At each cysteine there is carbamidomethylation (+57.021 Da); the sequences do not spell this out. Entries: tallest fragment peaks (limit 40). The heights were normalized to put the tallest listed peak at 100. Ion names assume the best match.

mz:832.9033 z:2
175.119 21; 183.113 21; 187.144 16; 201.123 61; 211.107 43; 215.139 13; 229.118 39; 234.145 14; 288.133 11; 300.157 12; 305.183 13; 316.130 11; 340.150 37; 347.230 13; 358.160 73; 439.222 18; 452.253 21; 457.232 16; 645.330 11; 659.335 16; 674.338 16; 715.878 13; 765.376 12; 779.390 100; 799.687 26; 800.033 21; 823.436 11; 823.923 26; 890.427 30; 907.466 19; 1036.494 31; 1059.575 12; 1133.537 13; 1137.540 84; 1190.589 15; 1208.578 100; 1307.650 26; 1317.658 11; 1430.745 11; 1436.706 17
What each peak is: y3 +SAK at 305.183, y4 +F at 452.253, y7 +PTE at 779.390, y8 +Q at 907.466, y9 +E at 1036.494, y10 +T at 1137.540, y11 +A at 1208.578, y12 +V at 1307.650, y13 +E at 1436.706, b2 +EV at 229.118, b3 +E at 358.160, b4 +V at 457.232, y8-17 at 890.427, y11-18 at 1190.589, y12-18^2 at 645.330, b2-18 at 211.107, b3-18 at 340.150, b4-18 at 439.222, a2 at 201.123, internal-EVA at 300.157
Rank 1: EVEVATEQPTEFSAK (prob. 99%)
Monoisotopic mass: 1663.7941 Da | Error: -1.2 ppm | Share of listed intensity explained: 71% | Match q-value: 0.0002 | Neutral mass: 1663.792 Da | Residues the ladder does not order: E1-V2, P9-E11, S13-K15

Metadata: Source species: Nicotiana benthamiana. Conditions of this sample: material: leaf. The proteins had been digested by trypsin. Instrument: Q Exactive (fragmentation by HCD).